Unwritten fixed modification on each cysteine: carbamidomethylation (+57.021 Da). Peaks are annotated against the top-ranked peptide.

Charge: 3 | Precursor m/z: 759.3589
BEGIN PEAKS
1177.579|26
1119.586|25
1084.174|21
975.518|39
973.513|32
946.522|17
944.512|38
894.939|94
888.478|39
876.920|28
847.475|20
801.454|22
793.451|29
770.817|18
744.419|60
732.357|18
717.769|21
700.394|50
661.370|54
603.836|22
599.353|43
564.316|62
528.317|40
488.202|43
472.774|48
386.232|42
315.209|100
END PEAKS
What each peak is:
315.21 → y3 +PAK
528.32 → y6 +AAA
599.35 → y7 +A
700.39 → y8 +T
801.45 → y9 +T
888.48 → y10 +S
975.52 → y11 +S
1177.58 → y13 +DS
894.94 → y20^2
488.20 → b5
Candidates, best first:
#1 AAEDTPPATASSDSSSTTAAAAPAK - 90%
Theoretical neutral mass: 2275.0452 Da
Share of listed intensity explained: 47%
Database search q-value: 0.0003

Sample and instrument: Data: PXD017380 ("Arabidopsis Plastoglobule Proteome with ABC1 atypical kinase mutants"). Sample source (organism): Arabidopsis thaliana. Conditions of this sample: strain: Col-0; time: 2.5 weeks growth; medium: soil, 16 hour photoperiod. Protease for the digest: trypsin. Source instrument: Q Exactive.